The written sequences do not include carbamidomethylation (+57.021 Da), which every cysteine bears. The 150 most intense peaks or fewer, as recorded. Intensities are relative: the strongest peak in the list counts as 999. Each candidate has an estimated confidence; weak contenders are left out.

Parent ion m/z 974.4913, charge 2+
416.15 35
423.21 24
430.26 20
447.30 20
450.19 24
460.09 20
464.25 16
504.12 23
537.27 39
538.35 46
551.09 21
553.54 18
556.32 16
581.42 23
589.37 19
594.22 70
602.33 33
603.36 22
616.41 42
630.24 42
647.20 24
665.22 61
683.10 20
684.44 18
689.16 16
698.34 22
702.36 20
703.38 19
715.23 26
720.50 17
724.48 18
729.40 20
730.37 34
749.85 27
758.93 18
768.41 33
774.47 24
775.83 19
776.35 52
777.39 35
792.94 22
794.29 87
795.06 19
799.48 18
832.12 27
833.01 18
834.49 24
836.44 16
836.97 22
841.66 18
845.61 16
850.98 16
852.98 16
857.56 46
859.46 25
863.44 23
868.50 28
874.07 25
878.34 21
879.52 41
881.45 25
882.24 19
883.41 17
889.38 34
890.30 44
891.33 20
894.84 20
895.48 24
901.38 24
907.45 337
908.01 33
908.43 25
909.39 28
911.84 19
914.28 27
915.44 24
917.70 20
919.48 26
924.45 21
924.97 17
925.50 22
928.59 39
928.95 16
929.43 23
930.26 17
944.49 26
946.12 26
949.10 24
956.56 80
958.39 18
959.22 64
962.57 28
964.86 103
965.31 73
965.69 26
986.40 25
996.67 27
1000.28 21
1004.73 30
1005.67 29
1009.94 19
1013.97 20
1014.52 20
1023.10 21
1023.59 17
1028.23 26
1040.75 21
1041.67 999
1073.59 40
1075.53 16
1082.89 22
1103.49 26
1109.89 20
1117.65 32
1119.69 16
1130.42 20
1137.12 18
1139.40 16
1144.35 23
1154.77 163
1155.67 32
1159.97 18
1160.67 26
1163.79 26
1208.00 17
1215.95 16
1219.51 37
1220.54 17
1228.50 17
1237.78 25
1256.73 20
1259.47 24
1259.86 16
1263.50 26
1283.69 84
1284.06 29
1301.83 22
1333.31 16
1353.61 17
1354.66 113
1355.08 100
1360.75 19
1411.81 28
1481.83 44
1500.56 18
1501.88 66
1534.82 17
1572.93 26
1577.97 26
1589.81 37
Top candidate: CSQAFAELPSGADAIALVK - 99%
Monoisotopic mass: 1946.9772 Da; Error: -4.7 ppm; Bonds covered: 8 of 18; Protein: Nucleoside diphosphate kinase-like domain-containing protein (AB1Y20_010493, A0AB34ISE4); Organism: Prymnesium parvum; Order not shown by the fragments: C1-F5, G11-A12, D13-A16, L17-K19
Ion assignments: 594.22 = b(5) | 665.22 = b(6) | 776.35 = b(7)-H2O | 794.29 = b(7) | 857.56 = y(9) | 879.52 = a(8) | 889.38 = b(8)-H2O | 907.45 = b(8) | 944.49 = y(10) | 986.40 = b(9)-H2O | 1041.67 = y(11) | 1073.59 = b(10)-H2O | 1154.77 = y(12) | 1155.67 = y(12) isotope | 1219.51 = b(12) | 1220.54 = b(12) isotope | 1283.69 = y(13) | 1354.66 = y(14) | 1589.81 = b(16)

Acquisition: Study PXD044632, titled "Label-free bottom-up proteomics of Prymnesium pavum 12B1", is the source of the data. Biological source: Prymnesium parvum. Conditions of this sample: strain: 12B1; material: lyophilized cell pellet; extract: tryptic peptides (urea/SDS lysate). Digest: trypsin. The peptide ions were fragmented by CID; the mass spectrometer was Orbitrap Fusion. Fragments were measured at unit resolution, so match them within 0.5 m/z.